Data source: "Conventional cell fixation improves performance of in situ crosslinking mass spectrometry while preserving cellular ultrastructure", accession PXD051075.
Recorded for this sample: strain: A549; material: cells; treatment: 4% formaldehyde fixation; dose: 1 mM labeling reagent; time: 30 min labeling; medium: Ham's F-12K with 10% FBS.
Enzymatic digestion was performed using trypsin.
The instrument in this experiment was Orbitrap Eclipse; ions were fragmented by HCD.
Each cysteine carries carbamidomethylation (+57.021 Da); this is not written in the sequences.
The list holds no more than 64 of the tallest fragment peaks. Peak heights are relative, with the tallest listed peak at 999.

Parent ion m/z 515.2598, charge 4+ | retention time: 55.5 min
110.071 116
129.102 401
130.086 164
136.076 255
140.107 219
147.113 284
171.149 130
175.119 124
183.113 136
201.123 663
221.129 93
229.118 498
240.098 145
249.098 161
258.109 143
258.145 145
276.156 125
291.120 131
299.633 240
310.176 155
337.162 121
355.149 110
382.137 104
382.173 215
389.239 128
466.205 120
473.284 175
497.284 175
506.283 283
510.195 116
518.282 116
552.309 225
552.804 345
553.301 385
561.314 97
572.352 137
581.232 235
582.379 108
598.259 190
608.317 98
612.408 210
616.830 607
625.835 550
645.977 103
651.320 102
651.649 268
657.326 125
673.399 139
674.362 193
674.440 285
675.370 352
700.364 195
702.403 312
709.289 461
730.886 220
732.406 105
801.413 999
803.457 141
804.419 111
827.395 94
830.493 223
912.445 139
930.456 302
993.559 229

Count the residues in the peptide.
16 residues.

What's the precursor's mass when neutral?
2057.010 Da, found by subtracting 1.00728 from the m/z and multiplying the difference by 4.

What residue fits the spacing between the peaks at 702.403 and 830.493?
The two peaks differ by 128.090; this matches lysine (K), residue mass 128.095.

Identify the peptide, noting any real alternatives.
AQHEDQVEQYKK(+56.03)ELEK (confidence 0.85); alternatively anything else (confidence 0.15)

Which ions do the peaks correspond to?
147.113: y1 +K, 276.156: y2 +E, 389.239: y3 +L, 518.282: y4 +E, 702.403: y5 +K(+56.03), 830.493: y6 +K, 993.559: y7 +Y, 497.284: y7^2, 561.314: y8^2 +Q, 625.835: y9^2 +E, 675.370: y10^2 +V, 337.162: b3 +AQH, 466.205: b4 +E, 581.232: b5 +D, 291.120: b5^2, 709.289: b6 +Q, 355.149: b6^2, 129.102: y1-18, 130.086: y1-17, 258.145: y2-18, 552.309: y8-18^2, 552.804: y8-17^2, 616.830: y9-18^2, 730.886: y11-17^2, 201.123: internal VE-28, 229.118: internal VE, 240.098: internal EQ-18, 258.109: internal EQ, 382.137: internal HED, 510.195: internal QHED, 110.071: H immonium, 136.076: Y immonium, 553.301: y8-17^2 iso1

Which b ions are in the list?
b3, b4, b5 and b6.

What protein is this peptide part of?
Prelamin-A/C (LMNA, P02545, Homo sapiens), residues 250 to 265.

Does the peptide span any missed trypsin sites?
Cleavage was missed after K11, for a total of 1.